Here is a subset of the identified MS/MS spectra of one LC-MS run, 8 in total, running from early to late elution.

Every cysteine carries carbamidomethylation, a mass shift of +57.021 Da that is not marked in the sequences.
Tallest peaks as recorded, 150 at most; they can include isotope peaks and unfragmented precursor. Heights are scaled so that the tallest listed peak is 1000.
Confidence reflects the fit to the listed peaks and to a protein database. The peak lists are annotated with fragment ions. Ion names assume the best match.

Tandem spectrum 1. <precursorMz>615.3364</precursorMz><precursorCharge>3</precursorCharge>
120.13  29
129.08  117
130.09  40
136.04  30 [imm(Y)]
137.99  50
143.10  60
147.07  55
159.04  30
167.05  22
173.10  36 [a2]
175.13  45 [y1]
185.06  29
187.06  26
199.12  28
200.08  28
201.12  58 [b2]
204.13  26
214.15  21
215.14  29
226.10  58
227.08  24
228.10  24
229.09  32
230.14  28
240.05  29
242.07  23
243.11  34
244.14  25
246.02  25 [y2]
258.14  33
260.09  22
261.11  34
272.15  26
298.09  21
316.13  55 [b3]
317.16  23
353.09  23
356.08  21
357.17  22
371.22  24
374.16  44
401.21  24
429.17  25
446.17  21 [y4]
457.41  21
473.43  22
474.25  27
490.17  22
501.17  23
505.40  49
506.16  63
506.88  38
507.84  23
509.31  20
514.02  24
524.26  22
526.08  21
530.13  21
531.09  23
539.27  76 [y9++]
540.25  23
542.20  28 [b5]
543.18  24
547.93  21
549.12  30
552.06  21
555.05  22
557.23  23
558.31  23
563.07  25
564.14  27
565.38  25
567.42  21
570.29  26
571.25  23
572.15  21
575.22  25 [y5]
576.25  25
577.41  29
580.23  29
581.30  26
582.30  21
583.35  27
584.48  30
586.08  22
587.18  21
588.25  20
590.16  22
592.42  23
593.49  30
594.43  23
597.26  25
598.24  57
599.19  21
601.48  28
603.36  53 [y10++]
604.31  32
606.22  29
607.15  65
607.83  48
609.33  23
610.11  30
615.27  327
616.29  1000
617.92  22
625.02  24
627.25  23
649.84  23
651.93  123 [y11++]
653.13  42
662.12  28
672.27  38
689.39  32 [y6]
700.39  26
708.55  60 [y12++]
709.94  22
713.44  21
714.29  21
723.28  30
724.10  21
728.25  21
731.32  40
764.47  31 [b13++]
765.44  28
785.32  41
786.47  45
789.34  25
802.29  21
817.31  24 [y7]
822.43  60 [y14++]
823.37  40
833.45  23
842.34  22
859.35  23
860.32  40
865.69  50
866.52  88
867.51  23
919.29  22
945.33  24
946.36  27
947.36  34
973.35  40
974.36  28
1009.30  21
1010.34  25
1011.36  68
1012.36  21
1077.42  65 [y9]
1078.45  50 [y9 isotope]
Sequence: LSDILPKPYKNEEAAR (prob. 99%)

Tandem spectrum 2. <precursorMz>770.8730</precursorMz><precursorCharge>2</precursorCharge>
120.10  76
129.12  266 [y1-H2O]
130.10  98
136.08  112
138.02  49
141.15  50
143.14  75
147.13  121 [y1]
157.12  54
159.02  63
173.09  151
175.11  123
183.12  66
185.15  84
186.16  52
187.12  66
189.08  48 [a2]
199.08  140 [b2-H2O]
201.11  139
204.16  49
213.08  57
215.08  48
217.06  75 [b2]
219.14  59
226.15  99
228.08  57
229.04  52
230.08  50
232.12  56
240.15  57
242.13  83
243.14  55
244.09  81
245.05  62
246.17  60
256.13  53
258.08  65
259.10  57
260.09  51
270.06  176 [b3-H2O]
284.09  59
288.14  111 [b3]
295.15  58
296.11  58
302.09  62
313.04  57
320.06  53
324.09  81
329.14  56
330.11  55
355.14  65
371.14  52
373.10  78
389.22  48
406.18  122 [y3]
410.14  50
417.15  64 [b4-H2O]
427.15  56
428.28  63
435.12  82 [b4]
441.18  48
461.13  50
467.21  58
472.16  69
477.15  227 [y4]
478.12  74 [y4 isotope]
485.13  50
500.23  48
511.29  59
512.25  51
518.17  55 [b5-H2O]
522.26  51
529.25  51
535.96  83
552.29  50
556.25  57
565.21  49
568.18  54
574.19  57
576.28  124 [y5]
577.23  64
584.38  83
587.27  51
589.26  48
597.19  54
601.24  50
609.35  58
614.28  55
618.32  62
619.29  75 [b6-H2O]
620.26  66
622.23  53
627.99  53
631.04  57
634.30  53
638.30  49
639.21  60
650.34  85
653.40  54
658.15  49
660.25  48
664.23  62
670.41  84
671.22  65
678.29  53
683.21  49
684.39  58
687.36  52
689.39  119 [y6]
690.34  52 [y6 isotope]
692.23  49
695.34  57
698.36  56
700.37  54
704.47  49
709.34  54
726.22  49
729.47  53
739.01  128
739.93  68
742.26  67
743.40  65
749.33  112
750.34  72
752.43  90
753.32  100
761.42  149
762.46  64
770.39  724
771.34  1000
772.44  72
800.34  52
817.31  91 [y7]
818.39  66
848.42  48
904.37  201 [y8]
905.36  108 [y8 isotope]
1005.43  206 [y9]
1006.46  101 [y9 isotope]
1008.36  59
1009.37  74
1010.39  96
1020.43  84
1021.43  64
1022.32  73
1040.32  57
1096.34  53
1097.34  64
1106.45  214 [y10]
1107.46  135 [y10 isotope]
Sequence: DTAM[Oxidation]TTSQLVACVK (prob. 99%)

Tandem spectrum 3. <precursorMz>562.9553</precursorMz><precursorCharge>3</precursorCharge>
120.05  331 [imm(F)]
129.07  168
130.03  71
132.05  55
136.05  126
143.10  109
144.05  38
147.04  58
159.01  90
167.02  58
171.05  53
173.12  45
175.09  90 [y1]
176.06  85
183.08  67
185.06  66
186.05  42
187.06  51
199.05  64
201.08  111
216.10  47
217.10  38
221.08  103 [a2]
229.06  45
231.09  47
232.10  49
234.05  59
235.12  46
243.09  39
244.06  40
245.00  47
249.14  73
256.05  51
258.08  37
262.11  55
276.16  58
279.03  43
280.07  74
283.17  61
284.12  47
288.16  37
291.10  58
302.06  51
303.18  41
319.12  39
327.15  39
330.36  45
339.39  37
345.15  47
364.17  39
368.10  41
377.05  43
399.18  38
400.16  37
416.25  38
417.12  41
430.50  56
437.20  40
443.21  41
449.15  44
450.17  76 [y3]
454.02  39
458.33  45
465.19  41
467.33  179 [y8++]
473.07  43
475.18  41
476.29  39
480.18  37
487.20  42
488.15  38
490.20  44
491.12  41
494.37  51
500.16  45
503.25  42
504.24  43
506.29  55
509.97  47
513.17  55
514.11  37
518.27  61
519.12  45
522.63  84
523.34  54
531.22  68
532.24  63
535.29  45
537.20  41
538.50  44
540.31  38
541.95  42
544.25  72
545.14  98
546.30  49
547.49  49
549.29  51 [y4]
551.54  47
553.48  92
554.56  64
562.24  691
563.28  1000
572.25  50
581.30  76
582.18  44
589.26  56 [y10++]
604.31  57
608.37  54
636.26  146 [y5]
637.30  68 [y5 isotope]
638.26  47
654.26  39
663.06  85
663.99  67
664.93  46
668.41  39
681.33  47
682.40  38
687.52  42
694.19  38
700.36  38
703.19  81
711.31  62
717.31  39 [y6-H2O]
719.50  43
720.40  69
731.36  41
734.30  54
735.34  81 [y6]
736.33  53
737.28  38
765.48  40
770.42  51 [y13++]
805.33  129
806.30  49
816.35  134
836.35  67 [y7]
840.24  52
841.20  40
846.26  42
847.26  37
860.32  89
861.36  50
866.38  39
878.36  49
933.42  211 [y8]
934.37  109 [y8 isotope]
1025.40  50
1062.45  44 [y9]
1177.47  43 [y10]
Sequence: FTNFDEPTVSVFKR (prob. 99%)

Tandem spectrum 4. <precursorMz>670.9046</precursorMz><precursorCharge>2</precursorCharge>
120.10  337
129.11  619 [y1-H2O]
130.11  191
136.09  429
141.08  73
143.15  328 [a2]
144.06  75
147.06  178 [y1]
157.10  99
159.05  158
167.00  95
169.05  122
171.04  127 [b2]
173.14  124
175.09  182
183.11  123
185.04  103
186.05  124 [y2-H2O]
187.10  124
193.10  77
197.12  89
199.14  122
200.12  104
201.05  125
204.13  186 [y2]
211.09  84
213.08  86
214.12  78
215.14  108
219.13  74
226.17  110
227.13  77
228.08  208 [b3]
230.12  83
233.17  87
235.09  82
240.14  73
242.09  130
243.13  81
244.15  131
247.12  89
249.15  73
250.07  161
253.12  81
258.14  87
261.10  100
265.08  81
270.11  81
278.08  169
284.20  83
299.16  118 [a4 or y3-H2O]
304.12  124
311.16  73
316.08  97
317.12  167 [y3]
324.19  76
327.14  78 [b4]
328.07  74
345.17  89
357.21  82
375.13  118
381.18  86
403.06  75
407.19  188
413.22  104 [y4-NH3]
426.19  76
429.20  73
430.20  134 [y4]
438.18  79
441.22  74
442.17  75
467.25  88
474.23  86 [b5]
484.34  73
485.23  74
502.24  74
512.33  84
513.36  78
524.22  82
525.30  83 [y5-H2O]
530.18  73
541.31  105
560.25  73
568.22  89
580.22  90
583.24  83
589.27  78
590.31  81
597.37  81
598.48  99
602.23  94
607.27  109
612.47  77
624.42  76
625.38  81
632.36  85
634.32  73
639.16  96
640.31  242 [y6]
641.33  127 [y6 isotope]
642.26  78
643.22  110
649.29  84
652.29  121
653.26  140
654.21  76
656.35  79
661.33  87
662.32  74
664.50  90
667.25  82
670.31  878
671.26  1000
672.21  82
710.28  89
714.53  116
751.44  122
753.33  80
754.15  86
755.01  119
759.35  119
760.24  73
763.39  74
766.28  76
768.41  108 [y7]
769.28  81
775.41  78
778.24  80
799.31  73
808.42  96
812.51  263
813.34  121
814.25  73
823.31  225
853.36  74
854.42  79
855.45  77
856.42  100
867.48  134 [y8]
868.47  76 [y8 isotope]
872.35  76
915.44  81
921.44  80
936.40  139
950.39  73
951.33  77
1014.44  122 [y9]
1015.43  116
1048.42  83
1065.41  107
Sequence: AVGVM[Oxidation]VQPLIIGK (prob. 99%)

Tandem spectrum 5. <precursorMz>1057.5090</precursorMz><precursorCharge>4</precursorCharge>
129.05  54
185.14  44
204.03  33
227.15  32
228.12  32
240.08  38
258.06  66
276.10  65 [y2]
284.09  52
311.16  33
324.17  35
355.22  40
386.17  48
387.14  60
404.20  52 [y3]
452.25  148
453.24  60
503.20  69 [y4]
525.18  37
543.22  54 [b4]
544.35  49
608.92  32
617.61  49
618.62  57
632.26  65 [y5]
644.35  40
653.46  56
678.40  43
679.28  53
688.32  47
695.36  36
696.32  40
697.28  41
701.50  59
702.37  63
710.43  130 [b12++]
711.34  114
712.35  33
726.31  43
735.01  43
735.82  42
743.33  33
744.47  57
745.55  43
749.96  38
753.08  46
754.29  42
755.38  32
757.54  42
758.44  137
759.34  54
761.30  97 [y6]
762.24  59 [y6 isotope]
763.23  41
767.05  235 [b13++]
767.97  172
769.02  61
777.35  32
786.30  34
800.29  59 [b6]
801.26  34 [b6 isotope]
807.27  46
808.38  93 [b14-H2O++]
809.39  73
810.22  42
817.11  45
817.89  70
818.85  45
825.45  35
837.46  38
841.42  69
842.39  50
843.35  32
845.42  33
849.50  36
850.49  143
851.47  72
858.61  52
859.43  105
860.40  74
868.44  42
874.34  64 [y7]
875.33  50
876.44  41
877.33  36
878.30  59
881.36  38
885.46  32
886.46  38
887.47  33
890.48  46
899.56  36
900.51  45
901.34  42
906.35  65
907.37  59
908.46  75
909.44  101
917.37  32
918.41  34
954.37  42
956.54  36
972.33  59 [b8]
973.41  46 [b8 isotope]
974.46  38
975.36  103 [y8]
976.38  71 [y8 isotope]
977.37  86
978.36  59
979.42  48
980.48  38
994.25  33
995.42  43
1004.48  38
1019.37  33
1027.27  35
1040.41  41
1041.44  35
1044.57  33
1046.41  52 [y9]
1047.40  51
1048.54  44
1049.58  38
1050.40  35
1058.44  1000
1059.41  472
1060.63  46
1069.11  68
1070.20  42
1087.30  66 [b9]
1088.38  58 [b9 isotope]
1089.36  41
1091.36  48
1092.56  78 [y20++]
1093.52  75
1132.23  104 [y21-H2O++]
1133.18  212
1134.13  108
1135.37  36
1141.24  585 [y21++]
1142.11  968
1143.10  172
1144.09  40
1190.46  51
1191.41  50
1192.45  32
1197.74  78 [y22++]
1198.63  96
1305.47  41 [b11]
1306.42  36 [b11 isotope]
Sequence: EQERPCTADM[Oxidation]ANLTTVIPPEKPEEVANGSATIEEVQEK (prob. 99%)

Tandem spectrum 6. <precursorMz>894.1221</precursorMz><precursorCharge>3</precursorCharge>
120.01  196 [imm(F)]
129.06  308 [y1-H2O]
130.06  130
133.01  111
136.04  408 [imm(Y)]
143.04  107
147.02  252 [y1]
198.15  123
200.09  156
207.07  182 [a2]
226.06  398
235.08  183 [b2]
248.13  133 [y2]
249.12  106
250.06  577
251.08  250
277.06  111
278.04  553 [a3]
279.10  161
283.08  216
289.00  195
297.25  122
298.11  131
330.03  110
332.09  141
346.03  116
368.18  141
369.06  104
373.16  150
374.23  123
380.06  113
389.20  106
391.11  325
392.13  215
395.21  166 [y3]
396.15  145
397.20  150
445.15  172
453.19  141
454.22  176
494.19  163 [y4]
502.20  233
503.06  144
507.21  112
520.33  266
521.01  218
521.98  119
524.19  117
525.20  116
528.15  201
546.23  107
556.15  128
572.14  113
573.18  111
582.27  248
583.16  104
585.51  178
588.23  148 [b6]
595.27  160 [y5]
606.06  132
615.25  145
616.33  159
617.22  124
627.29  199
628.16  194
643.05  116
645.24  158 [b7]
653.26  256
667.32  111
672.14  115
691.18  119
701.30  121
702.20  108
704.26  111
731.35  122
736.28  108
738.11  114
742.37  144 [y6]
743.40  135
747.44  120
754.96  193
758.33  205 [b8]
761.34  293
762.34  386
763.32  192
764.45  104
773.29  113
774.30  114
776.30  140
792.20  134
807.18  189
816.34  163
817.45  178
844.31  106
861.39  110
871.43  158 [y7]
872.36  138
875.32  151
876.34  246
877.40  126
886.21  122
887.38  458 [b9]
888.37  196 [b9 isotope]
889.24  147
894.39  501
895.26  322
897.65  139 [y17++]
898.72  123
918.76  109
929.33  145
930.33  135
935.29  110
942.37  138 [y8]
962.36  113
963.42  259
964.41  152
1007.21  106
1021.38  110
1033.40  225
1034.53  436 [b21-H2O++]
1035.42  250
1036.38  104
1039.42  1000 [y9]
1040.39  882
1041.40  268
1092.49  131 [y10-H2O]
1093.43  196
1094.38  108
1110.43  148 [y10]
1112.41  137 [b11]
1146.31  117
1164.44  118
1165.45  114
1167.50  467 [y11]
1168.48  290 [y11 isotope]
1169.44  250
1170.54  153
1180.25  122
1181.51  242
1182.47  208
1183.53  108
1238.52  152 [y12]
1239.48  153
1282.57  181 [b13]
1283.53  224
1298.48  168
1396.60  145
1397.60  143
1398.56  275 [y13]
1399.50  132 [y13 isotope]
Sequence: AYAKGPGLEPQGICAGAPAEFTVFTK (prob. 99%)

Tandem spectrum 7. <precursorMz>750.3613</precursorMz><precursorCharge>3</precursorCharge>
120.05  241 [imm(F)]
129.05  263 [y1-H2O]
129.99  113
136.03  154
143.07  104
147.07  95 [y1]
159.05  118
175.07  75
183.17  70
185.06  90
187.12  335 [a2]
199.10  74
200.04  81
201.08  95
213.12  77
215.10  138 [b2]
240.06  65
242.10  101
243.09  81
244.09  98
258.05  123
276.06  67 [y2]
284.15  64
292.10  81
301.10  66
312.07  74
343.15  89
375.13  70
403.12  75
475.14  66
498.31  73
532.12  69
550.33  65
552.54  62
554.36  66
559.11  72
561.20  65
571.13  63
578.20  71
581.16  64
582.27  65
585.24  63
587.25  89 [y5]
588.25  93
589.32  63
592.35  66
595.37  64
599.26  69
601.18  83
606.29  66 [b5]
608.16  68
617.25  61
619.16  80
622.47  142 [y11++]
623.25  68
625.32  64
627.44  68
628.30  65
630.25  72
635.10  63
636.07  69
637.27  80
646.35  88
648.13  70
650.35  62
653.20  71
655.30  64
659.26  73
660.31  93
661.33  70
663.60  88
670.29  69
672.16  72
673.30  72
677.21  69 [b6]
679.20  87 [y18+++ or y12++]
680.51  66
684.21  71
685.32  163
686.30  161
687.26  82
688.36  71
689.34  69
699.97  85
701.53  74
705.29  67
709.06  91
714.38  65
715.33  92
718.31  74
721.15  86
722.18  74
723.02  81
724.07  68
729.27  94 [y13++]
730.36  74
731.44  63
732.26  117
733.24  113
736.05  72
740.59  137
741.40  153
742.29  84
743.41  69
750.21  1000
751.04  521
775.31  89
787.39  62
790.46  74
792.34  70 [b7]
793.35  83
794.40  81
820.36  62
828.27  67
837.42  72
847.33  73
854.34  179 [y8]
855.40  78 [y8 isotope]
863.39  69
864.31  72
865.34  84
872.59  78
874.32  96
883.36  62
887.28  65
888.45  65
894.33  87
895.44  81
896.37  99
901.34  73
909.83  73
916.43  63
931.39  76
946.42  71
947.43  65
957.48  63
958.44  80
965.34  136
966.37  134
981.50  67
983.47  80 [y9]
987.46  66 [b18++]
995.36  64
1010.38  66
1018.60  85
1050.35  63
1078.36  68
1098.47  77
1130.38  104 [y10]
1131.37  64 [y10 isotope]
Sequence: TLEDFADTLIM[Oxidation]EPGIHSSEK (prob. 99%)

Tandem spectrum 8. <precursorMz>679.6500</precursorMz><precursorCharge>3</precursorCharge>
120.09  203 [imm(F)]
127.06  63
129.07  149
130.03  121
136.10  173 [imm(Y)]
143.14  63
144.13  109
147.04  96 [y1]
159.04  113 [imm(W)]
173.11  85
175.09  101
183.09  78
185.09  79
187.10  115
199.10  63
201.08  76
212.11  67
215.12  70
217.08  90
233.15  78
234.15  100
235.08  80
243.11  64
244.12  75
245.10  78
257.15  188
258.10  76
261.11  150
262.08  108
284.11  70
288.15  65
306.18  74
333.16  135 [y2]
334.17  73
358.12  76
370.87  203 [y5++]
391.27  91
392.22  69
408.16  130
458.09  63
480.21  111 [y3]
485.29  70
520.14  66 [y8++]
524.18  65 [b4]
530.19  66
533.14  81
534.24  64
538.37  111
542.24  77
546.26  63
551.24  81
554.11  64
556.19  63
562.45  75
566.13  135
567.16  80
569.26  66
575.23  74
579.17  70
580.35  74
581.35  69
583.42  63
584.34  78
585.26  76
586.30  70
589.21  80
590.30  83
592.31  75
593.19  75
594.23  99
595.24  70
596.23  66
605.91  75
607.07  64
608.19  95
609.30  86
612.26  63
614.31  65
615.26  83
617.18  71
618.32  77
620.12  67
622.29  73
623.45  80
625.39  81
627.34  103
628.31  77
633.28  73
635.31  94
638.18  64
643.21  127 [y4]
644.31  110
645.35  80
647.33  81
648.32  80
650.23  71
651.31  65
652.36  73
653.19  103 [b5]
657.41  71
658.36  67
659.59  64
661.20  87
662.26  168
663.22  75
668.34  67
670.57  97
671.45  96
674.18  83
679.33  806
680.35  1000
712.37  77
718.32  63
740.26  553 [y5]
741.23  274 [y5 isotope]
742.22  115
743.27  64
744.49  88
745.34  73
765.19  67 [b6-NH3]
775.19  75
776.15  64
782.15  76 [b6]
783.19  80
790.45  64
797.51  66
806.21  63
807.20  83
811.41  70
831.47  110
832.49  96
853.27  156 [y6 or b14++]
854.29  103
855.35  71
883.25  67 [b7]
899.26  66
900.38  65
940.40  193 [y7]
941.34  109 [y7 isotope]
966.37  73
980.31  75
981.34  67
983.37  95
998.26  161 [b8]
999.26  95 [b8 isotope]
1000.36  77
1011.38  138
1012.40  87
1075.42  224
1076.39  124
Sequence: VYM[Oxidation]NEETDVSIPYFWK (prob. 99%)

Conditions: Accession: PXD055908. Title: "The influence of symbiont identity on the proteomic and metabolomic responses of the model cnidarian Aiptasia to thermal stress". The analysed material came from Exaiptasia diaphana. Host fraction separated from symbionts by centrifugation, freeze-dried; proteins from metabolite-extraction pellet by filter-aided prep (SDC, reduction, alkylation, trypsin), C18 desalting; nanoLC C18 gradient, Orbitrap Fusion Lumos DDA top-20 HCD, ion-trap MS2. Experimental condition: material: host tissue fraction (symbionts removed). Cleaved with trypsin. How were the spectra acquired? On Orbitrap Fusion Lumos, using HCD. The fragment scans are low resolution (about ±0.5 m/z).